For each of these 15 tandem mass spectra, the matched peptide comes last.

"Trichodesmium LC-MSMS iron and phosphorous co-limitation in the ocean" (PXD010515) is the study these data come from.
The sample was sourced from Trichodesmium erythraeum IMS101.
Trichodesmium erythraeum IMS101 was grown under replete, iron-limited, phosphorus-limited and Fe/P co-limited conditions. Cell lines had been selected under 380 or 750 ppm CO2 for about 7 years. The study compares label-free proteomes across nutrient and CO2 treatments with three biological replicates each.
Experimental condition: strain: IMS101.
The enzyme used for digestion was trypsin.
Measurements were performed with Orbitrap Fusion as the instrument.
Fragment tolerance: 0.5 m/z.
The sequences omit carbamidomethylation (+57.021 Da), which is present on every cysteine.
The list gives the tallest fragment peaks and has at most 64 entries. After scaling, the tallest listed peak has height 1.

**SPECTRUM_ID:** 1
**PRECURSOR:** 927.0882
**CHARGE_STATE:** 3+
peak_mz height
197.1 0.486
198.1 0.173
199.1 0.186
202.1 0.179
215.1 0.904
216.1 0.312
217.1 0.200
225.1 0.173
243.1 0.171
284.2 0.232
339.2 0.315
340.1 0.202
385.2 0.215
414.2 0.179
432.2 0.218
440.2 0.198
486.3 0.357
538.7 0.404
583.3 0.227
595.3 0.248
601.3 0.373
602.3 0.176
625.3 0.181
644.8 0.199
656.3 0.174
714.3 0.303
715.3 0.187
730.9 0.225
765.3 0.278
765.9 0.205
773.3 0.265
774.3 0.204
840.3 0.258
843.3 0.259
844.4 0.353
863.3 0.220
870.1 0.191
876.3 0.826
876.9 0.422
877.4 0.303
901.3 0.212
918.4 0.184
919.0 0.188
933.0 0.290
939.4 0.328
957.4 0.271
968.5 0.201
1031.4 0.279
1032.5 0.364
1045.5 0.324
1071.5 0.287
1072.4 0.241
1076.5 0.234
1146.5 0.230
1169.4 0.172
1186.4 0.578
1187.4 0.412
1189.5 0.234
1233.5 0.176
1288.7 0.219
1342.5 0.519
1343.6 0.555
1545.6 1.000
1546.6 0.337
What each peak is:
y2 +HK 284.2
y3 +T 385.2
y4 +T 486.3
y5 +D 601.3
y6 +L 714.3
y7 +E 843.3
y8 +N 957.4
y9 +N 1071.5
y10 +D 1186.4
y12 +GV 1342.5
b2 +EI 243.1
y5-H2O 583.3
y8-H2O 939.4
y10-NH3 1169.4
b2-H2O 225.1
b3-H2O 339.2
b4-H2O 440.2
b6-H2O 656.3
b8-NH3 918.4
b12-H2O++ 644.8
a2 215.1
y5 M+1 602.3
y9 M+1 1072.4
y10 M+1 1187.4
Assignment: EINTDTNFGINSMGVDNNELDTTHK, 90%
Modified residues: none
Calculated mass: 2778.2403 Da
Error: +0.9 ppm
Protein match: DUF6603 domain-containing protein (Tery_1092, Q116W6)
Position in protein: 924-948

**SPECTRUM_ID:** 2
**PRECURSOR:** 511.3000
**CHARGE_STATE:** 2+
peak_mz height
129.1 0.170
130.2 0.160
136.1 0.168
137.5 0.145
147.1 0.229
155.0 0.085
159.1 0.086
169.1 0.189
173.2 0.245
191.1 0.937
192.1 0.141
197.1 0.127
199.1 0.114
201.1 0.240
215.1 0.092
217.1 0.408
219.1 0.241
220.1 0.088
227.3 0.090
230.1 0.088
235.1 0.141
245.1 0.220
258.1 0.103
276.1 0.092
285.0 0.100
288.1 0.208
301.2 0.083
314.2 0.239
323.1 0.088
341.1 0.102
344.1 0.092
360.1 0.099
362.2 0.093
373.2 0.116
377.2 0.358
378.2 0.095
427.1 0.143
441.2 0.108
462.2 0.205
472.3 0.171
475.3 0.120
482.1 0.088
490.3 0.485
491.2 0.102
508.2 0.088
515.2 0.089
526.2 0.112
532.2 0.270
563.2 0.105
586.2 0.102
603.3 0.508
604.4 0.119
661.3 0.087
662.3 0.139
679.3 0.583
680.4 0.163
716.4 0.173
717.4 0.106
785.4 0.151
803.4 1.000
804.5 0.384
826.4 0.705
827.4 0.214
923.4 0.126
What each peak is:
y1 +K 147.1
y2 +E 276.1
y3 +T 377.2
y4 +L 490.3
y5 +I 603.3
y6 +L 716.4
y7 +S 803.4
b2 +AF 219.1
b5 +SLI 532.2
y2-H2O 258.1
y3-NH3 360.1
y4-H2O 472.3
y7-H2O 785.4
b2-H2O 201.1
b3-H2O 288.1
a2 191.1
y3 M+1 378.2
y4 M+1 491.2
y5 M+1 604.4
y7 M+1 804.5
Assignment: AFSLILTEK, 99%
Modified residues: none
Calculated mass: 1020.5855 Da
Error: -0.1 ppm
Protein match: oligopeptidase A (Tery_4649, Q10VV5)
Position in protein: 182-190

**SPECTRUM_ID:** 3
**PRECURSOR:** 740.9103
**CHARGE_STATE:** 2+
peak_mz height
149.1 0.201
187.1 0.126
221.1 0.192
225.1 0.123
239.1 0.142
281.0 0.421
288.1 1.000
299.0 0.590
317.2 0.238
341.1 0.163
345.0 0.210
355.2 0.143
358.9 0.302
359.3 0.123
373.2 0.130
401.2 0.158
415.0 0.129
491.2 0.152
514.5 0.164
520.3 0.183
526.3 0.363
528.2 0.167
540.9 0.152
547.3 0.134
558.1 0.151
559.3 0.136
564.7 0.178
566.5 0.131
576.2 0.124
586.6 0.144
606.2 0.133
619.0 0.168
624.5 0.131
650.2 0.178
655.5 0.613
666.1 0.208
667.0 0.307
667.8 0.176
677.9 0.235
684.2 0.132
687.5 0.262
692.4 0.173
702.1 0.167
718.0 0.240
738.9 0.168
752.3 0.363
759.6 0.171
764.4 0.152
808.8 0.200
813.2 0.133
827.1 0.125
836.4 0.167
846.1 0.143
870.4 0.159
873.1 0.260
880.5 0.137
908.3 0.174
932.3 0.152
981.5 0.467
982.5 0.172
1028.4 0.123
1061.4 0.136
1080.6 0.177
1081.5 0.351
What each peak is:
y3 +AVK 317.2
y7 752.3
y8 +Q 880.5
y9 +T 981.5
y10 +V 1080.6
y10++ 540.9
b3 +TGE 288.1
b4 +I 401.2
a4 373.2
y9 M+1 982.5
Assignment: TGEIVTQGHIQAVK, 99%
Modified residues: none
Calculated mass: 1479.8045 Da
Error: +1.0 ppm
Protein match: DNA-directed RNA polymerase subunit beta' (rpoC2, Q110H3)
Position in protein: 253-266

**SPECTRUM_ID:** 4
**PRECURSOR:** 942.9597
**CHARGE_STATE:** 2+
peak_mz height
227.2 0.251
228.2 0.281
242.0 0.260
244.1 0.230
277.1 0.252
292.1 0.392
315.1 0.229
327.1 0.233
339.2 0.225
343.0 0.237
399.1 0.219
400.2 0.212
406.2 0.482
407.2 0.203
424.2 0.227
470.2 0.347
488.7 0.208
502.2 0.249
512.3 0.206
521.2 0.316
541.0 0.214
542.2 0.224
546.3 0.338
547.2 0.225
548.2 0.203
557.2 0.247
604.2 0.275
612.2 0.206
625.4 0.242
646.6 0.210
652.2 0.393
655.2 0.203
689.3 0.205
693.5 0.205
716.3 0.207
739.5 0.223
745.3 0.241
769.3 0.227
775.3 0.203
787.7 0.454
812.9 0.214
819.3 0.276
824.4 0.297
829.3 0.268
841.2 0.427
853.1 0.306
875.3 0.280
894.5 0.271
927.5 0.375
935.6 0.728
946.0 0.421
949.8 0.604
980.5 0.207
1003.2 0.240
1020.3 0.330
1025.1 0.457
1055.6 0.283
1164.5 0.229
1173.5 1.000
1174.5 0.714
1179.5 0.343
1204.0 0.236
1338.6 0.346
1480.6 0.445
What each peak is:
y4 502.2
y10 1173.5
y13 +SGY 1480.6
b3 +SGF 292.1
a6 521.2
y10 M+1 1174.5
Assignment: SGFLSGYPGDVFRPEEK, 90%
Modified residues: none
Calculated mass: 1883.9054 Da
Error: -0.3 ppm
Protein match: S-layer-like region (Tery_1054, Q116Z9)
Position in protein: 305-321

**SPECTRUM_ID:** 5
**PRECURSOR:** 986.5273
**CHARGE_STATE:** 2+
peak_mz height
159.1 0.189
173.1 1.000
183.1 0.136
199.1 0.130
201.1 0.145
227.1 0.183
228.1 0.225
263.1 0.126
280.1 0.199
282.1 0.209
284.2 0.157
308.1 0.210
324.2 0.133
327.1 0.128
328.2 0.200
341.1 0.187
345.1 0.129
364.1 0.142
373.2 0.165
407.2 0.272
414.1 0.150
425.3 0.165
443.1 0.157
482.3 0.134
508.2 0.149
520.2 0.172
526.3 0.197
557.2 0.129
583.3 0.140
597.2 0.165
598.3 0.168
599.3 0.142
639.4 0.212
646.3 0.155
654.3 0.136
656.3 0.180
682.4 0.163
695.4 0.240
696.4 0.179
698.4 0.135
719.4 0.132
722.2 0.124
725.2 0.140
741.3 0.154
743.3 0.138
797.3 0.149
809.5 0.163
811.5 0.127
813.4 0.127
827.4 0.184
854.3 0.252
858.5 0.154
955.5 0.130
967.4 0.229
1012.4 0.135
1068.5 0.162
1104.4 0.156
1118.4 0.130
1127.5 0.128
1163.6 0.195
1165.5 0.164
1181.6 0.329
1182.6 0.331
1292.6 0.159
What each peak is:
y2 +PG 173.1
y10 1163.6
b2 +II 227.1
b3 +T 328.2
b4 +P 425.3
b5 +T 526.3
b6 +L 639.4
b7 +G 696.4
b8 +L 809.5
b11 +DEQ 1181.6
b4-H2O 407.2
b5-H2O 508.2
a2 199.1
Assignment: IITPTLGLDEQLVCFVPG, 99%
Modified residues: only the fixed ones
Calculated mass: 1971.0387 Da
Error: +0.7 ppm
Protein match: Orc1-like AAA ATPase domain-containing protein (Tery_0152, Q11A27)
Position in protein: 647-664

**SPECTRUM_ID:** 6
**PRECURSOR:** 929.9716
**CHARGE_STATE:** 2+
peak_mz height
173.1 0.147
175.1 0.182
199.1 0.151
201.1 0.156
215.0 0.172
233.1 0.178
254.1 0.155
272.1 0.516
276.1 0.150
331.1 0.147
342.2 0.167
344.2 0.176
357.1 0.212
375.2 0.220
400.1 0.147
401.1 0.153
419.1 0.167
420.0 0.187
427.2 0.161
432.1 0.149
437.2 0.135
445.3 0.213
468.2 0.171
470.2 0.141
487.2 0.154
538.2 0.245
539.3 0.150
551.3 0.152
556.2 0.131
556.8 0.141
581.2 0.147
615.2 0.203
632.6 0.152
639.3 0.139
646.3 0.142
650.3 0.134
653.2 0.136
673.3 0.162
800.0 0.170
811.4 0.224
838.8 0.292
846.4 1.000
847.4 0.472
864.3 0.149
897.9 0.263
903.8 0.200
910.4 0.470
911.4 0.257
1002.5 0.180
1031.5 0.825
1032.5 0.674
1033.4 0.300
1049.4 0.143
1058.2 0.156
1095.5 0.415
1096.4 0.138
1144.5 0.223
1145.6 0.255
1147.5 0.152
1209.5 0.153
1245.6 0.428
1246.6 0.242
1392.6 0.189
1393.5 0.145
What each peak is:
y1 +R 175.1
y5 650.3
y7 +PY 910.4
y9 +GQ 1095.5
b11 1209.5
b3-H2O 272.1
a4 375.2
y7 M+1 911.4
y9 M+1 1096.4
Assignment: TSTIFTLGQPYSM[+15.9949]QLR, 85%
Modified residues: oxidation on M13
Calculated mass: 1857.9295 Da
Error: -0.5 ppm
Protein match: Aminotransferase (Tery_0487, Q118Y1)
Position in protein: 132-147

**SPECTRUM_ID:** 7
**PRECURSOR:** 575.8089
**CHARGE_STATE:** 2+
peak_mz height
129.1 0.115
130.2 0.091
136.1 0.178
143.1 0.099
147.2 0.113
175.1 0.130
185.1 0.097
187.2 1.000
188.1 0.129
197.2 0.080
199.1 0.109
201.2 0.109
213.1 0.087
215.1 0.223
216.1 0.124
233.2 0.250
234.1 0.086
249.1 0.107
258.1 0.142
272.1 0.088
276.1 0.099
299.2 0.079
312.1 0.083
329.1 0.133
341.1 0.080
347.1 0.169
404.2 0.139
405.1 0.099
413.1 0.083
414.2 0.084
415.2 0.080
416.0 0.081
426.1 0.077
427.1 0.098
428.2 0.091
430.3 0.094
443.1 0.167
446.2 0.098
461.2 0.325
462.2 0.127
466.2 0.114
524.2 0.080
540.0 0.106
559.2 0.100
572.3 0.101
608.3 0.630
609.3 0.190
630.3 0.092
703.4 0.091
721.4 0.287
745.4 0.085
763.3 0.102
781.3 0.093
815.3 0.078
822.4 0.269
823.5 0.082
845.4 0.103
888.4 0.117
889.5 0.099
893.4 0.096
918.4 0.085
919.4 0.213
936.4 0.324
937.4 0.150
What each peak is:
y1 +K 147.2
y2 +E 276.1
y3 +A 347.1
y4 +G 404.2
y5 +G 461.2
y6 +F 608.3
y7 +L 721.4
y8 +T 822.4
y9 +N 936.4
b2 +TL 215.1
b3 +N 329.1
b4 +T 430.3
y1-H2O 129.1
y2-H2O 258.1
y7-H2O 703.4
y9-H2O 918.4
y9-NH3 919.4
b2-H2O 197.2
b3-NH3 312.1
b4-NH3 413.1
a2 187.2
y5 M+1 462.2
y6 M+1 609.3
y8 M+1 823.5
y9 M+1 937.4
Assignment: TLNTLFGGAEK, 99%
Modified residues: none
Calculated mass: 1149.6030 Da
Error: +0.2 ppm
Protein match: TRAP dicarboxylate transporter-DctP subunit (Tery_4422, Q10WG4)
Position in protein: 42-52

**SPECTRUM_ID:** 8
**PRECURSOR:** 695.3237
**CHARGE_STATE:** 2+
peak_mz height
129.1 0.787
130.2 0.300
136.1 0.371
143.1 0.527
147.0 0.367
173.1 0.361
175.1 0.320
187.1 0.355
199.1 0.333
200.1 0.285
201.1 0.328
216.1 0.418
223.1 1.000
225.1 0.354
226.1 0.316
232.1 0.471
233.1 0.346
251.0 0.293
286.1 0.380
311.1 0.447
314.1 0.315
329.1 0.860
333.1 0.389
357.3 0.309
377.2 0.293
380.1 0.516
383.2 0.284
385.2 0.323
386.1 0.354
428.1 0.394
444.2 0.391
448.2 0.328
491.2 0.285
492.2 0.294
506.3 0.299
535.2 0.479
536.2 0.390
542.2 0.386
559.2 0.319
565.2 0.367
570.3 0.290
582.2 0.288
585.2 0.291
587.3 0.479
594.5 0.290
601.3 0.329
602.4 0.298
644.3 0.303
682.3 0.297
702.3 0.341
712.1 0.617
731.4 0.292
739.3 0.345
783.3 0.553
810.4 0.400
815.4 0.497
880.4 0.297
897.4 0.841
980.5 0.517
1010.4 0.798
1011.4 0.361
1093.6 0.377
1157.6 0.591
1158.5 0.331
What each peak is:
y1 +R 175.1
y3 +SW 448.2
y4 +S 535.2
y5 +F 682.3
y6 +T 783.3
y7 +N 897.4
y8 +I 1010.4
y8++ 506.3
y9++ +E 570.3
b2 +SY 251.0
b3 +E 380.1
y6-H2O++ 383.2
y7-NH3 880.4
a2 223.1
imm Y 136.1
y8 M+1 1011.4
Assignment: SYEINTFSSWR, 99%
Modified residues: none
Calculated mass: 1388.6361 Da
Error: -2.3 ppm
Protein match: Bifunctional sterol desaturase/short chain dehydrogenase (Tery_1743, Q114S1)
Position in protein: 273-283

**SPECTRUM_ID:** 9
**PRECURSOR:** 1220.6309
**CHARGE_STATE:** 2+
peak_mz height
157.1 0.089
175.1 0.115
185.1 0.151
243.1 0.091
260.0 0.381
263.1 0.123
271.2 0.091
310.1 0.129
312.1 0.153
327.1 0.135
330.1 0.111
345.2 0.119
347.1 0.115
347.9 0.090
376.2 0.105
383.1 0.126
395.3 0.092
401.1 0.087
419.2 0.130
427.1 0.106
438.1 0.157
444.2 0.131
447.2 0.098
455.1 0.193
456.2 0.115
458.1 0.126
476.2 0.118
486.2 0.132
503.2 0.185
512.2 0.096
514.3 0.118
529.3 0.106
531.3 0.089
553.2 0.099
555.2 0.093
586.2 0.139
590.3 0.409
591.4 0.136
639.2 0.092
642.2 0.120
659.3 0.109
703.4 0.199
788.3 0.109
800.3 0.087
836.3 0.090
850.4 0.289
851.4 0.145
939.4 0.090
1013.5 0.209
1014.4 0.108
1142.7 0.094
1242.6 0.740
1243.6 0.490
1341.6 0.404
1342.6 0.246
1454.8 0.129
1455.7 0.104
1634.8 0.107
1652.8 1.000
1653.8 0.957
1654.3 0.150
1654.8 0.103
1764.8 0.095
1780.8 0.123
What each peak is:
y1 +R 175.1
y4 +QLS 503.2
y5 +S 590.3
y6 +L 703.4
y7 +F 850.4
y8 +Y 1013.5
y10 +TQ 1242.6
y11 +V 1341.6
y12 +L 1454.8
y14 +PT 1652.8
y15 +Q 1780.8
b2 +AI 185.1
b4 +MQ 444.2
b5 +S 531.3
b7 +EQ 788.3
y4-NH3 486.2
y14-H2O 1634.8
b4-NH3 427.1
b5-NH3 514.3
b6-H2O 642.2
a2 157.1
y5 M+1 591.4
y7 M+1 851.4
y8 M+1 1014.4
y10 M+1 1243.6
y11 M+1 1342.6
y12 M+1 1455.7
y14 M+1 1653.8
Assignment: AIMQSEQPTLVTQYFLSQLSR, 99%
Modified residues: none
Calculated mass: 2439.2468 Da
Error: +0.2 ppm
Protein match: Thiamine-phosphate synthase (thiE, Q111P4)
Position in protein: 326-346

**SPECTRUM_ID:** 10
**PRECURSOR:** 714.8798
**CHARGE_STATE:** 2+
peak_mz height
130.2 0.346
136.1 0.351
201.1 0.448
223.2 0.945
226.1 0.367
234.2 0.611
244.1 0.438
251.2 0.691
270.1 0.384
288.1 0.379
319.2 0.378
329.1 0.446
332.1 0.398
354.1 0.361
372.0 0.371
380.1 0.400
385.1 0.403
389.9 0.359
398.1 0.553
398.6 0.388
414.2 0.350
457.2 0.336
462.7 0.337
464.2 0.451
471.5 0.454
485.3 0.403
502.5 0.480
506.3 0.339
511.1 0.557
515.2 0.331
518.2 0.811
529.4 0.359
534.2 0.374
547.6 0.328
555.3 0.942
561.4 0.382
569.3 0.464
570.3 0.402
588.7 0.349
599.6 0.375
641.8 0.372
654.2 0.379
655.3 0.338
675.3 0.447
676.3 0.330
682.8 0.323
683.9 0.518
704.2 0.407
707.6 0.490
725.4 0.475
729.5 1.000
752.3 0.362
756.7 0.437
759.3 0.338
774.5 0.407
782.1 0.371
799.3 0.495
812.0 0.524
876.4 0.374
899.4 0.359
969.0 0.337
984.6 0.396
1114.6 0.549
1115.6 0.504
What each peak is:
y2 +SK 234.2
b2 +HI 251.2
b3 +M[+15.9949] 398.1
b4 +I 511.1
b7 +AAV 752.3
a2 223.2
Assignment: HIM[+15.9949]IAAVADSGLSK, 90%
Modified residues: oxidation on M3
Calculated mass: 1427.7443 Da
Error: +0.6 ppm
Protein match: Putative sensor protein (Tery_4298, Q10WT1)
Position in protein: 82-95

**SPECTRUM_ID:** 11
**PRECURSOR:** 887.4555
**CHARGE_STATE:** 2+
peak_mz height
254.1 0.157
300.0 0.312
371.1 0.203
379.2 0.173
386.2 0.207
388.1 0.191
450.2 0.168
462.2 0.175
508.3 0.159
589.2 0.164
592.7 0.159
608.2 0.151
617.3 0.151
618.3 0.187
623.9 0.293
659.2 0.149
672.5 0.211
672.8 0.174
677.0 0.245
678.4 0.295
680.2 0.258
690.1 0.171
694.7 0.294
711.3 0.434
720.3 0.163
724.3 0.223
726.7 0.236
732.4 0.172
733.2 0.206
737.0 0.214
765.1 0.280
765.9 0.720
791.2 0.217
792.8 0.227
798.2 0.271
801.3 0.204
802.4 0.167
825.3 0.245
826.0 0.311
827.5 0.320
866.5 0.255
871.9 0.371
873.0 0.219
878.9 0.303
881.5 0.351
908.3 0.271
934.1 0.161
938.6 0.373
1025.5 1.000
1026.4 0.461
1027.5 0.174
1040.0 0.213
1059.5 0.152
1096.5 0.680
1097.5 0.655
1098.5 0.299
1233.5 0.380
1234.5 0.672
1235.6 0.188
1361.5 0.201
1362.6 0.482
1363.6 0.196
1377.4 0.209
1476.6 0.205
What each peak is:
y3 +FGR 379.2
y4 +A 450.2
y6 +NF 711.3
y7 +N 825.3
y9 +TV 1025.5
y10 +A 1096.5
y11 +H 1233.5
y11++ 617.3
y12 +Q 1361.5
b3 +EGI 300.0
b6 +IQH 678.4
b7-NH3 732.4
y9 M+1 1026.4
Assignment: EGIIQHATVNNFAFGR, 99%
Modified residues: none
Calculated mass: 1772.8958 Da
Error: +0.4 ppm
Protein match: thioredoxin-dependent peroxiredoxin (Tery_0235, Q119V1)
Position in protein: 135-150

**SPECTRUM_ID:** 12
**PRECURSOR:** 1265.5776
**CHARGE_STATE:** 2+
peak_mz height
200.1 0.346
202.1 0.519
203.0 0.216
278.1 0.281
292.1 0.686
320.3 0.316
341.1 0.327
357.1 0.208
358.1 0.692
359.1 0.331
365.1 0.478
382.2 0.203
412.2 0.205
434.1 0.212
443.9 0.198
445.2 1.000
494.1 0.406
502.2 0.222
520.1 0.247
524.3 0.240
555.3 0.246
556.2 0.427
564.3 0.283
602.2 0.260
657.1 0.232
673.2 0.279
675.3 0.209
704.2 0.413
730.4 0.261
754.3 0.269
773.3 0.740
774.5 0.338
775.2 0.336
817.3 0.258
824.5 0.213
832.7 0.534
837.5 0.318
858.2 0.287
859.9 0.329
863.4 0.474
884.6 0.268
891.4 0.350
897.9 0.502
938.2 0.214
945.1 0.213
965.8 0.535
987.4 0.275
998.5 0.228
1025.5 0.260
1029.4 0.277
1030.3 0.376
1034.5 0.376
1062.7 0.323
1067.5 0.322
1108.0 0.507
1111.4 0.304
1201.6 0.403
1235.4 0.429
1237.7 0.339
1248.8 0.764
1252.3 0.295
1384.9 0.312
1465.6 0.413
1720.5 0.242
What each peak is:
y3 +PNK 358.1
y4 +S 445.2
y7 +TVQ 773.3
y9 +NF 1034.5
y13 1465.6
b2 +SN 202.1
b3 +Y 365.1
b5 +QA 564.3
y5-H2O 555.3
y5-NH3 556.2
b6-NH3 675.3
b7-H2O 775.2
Assignment: SNYQAQTGQSSQDTNFTVQSPNK, 90%
Modified residues: none
Calculated mass: 2529.1368 Da
Error: +1.5 ppm
Protein match: Vesicle-fusing ATPase (Tery_2337, Q112L7)
Position in protein: 55-77

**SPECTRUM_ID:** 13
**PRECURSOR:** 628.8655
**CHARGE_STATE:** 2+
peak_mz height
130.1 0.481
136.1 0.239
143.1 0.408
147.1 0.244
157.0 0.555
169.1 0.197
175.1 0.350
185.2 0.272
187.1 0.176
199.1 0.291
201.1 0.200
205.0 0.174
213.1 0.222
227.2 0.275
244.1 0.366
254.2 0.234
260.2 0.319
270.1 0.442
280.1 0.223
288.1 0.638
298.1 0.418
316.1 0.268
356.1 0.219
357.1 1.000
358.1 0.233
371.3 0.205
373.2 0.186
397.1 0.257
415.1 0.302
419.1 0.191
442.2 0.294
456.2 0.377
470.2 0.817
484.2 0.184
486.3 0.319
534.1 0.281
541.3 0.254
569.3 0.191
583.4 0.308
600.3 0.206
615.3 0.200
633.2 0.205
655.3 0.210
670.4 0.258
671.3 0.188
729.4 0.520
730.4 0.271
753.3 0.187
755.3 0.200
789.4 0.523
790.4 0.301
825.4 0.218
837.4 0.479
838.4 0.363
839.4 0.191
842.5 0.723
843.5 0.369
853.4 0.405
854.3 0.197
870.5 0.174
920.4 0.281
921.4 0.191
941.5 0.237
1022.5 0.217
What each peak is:
y1 +K 147.1
y2 +I 260.2
y3 +I 373.2
y4 +I 486.3
y5 +E 615.3
y6 +N 729.4
y7 +I 842.5
y8 +V 941.5
b2 +EW 316.1
b3 +V 415.1
y7-NH3 825.4
b2-H2O 298.1
b3-H2O 397.1
b6-H2O 753.3
a2 288.1
y6 M+1 730.4
y7 M+1 843.5
Assignment: EWVINEIIIK, 99%
Modified residues: none
Calculated mass: 1255.7176 Da
Error: -0.9 ppm
Protein match: ORC1/DEAH AAA+ ATPase domain-containing protein (Tery_1783, Q114N2)
Position in protein: 901-910

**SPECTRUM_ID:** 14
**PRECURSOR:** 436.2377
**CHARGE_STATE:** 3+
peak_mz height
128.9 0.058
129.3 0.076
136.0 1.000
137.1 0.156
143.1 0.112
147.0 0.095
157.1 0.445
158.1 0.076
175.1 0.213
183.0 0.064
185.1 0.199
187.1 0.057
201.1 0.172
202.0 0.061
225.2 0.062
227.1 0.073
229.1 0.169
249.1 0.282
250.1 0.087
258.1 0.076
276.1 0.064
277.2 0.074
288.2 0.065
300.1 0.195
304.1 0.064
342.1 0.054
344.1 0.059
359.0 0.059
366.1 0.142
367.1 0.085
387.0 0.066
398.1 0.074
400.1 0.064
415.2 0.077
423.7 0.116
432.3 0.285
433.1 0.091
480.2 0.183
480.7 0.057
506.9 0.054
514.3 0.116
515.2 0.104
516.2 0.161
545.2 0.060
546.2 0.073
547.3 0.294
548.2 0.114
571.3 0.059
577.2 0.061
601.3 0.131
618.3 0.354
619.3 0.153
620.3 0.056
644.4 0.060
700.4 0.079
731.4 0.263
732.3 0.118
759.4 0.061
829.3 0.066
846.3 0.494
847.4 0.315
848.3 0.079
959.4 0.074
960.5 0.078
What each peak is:
y1 +R 175.1
y2 +E 304.1
y3 +K 432.3
y4 +D 547.3
y5 +A 618.3
y6 +L 731.4
y6++ 366.1
y7 +D 846.3
y7++ 423.7
y8 +L 959.4
y8++ 480.2
y9++ +A 516.2
y1-H2O 157.1
y5-NH3 601.3
y7-NH3 829.3
a2 249.1
imm Y 136.0
y3 M+1 433.1
y4 M+1 548.2
y5 M+1 619.3
y6 M+1 732.3
y7 M+1 847.4
Assignment: YLALDLADKER, 99%
Modified residues: none
Calculated mass: 1305.6929 Da
Error: -1.2 ppm
Protein match: Saccharopine dehydrogenase (Tery_4315, Q10WR4)
Position in protein: 51-61

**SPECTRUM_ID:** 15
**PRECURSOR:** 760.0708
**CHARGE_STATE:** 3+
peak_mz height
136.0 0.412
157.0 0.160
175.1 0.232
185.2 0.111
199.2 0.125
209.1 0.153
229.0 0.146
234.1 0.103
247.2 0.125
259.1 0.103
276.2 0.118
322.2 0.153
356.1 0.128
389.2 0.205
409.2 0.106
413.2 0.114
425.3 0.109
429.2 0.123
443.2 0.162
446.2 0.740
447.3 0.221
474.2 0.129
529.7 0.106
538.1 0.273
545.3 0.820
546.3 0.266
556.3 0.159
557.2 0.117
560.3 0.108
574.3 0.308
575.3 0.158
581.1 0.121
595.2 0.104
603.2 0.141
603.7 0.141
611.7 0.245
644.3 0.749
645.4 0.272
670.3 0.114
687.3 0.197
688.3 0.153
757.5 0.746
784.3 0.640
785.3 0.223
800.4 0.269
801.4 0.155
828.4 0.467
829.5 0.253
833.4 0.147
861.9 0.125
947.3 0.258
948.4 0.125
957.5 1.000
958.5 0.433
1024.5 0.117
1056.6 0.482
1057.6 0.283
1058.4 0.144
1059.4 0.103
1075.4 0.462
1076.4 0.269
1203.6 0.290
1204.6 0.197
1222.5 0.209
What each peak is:
y1 +R 175.1
y2 +T 276.2
y3 +L 389.2
y4 +G 446.2
y5 +V 545.3
y6 +V 644.3
y7 +L 757.5
y8 +A 828.4
y9 +E 957.5
y10 +V 1056.6
y11 +F 1203.6
y15++ 861.9
b2 +AH 209.1
b3 +L 322.2
b4 +S 409.2
b5 +F 556.3
b6 +N 670.3
b7 +N 784.3
b8 +Y 947.3
b8++ 474.2
b9 +Q 1075.4
b10 +F 1222.5
b10++ 611.7
y1-H2O 157.0
y2-NH3 259.1
y4-NH3 429.2
b9++ or b5-H2O 538.1
imm Y 136.0
y4 M+1 447.3
y5 M+1 546.3
y6 M+1 645.4
b7 M+1 785.3
y8 M+1 829.5
b8 M+1 948.4
y9 M+1 958.5
y10 M+1 1057.6
b9 M+1 1076.4
y11 M+1 1204.6
Assignment: AHLSFNNYQFVEALVVGLTR, 99%
Modified residues: none
Calculated mass: 2277.1906 Da
Error: -0.0 ppm
Protein match: Histidine--tRNA ligase (hisS, Q118Q2)
Position in protein: 410-429